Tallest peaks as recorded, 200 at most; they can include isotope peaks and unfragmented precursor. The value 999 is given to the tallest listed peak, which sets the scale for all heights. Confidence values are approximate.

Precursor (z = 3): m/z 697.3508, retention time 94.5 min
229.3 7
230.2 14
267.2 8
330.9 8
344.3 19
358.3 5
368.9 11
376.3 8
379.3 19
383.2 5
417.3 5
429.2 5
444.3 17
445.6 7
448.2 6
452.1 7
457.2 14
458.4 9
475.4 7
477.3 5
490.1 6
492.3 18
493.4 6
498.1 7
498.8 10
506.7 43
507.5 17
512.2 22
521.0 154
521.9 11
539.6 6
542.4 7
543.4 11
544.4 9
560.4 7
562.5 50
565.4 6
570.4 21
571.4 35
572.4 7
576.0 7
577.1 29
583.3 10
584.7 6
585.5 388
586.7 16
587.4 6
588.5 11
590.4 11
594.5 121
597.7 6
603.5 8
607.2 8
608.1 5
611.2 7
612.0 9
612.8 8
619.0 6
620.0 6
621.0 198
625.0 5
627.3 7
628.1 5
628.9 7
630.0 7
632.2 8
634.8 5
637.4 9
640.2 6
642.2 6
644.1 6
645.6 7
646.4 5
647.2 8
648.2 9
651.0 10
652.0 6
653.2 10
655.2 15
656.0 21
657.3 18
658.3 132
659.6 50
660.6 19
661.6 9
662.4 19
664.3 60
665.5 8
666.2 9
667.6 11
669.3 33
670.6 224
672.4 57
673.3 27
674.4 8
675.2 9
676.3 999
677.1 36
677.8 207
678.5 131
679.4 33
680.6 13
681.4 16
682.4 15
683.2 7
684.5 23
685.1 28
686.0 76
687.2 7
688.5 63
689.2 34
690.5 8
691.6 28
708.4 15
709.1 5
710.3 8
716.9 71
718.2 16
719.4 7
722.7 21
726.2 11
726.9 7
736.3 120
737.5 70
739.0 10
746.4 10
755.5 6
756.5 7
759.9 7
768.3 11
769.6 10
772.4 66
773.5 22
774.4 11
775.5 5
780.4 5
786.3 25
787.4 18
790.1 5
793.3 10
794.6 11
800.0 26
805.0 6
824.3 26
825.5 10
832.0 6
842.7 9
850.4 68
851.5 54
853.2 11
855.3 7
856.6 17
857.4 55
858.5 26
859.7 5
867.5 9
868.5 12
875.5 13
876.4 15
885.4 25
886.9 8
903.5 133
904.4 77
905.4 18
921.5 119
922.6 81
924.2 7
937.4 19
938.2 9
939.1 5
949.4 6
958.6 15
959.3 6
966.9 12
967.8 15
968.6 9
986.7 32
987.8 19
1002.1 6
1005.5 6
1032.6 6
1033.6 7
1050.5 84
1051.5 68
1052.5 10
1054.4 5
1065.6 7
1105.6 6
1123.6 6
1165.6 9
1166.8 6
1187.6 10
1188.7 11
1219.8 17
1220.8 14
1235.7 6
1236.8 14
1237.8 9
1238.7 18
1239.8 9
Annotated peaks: y6 736.3, y7 +N 850.4, y8 +A 921.5, y9 +E 1050.5, y10 2+ +H 594.5, y12 2+ +NM 716.9, b4 658.3, b5 +N 772.4, b6 +M 903.5, b7 2+ +H 521.0, b8 2+ +E 585.5, b9 2+ +A 621.0, b10 2+ +N 677.8, b12 2+ +PM(+15.99) 800.0, y6 isotope 737.5, b5 isotope 773.5, y8 isotope 922.6, y9 isotope 1051.5
Top candidate: (+229.16)-TLVDNMHEANPM(+15.99)LGFR (99%)
Modifications: a TMT 6/10/11-plex tag on the N-terminus and oxidation on M12
Formula: C87[13C]4H145N24[15N]O27S2
Calculated monoisotopic mass: 2089.0288 Da
Precursor error: +0.9 ppm
Explained intensity: 35%
Taxon: Paratrimastix pyriformis
Neutral mass: 2089.031 Da

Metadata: Source organism: Paratrimastix pyriformis. The sample: material: cells; tmt channels: differential centrifugation subcellular fractions (LOPIT). Digestion of the proteins employed trypsin. Acquisition details: instrument Orbitrap Fusion, fragmentation CID. Fragment masses are of low resolution, good to about 0.5 m/z.